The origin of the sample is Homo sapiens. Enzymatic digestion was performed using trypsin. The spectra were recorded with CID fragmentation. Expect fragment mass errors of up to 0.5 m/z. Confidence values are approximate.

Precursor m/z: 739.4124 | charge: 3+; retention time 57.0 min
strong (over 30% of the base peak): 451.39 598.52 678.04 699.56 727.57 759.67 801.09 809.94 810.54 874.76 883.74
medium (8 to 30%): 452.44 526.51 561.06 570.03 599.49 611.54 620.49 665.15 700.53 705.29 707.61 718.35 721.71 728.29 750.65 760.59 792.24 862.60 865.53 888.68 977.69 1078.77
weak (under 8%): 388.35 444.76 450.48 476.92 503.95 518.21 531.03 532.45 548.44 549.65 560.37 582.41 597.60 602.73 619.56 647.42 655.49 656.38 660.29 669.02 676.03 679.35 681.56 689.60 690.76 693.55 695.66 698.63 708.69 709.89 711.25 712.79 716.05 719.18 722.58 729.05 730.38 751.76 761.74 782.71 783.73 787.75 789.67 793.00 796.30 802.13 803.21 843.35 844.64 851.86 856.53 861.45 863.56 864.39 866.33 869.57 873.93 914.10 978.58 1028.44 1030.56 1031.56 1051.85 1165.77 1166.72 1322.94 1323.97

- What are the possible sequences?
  {"VK[TMTpro]DLQYSTDYTFK[TMTpro]": 0.98}

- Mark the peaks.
  451.39 y1
452.44 y1 13C
526.51 b6(2+)
532.45 b2
561.06 b7-18(2+)
570.03 b7(2+)
598.52 y2
599.49 y2 13C
611.54 b8-18(2+)
619.56 a3
620.49 b8(2+)
647.42 b3
665.15 y8(2+)
678.04 b9(2+)
681.56 y3-18
699.56 y3
700.53 y3 13C
750.65 b10-18(2+)
759.67 b10(2+)
801.09 b11-18(2+)
809.94 b11(2+)
844.64 y4-18
862.60 y4
863.56 y4 13C
874.76 b12-18(2+)
883.74 b12(2+)
888.68 b5
977.69 y5
978.58 y5 13C
1051.85 b6
1078.77 y6
1165.77 y7
1166.72 y7 13C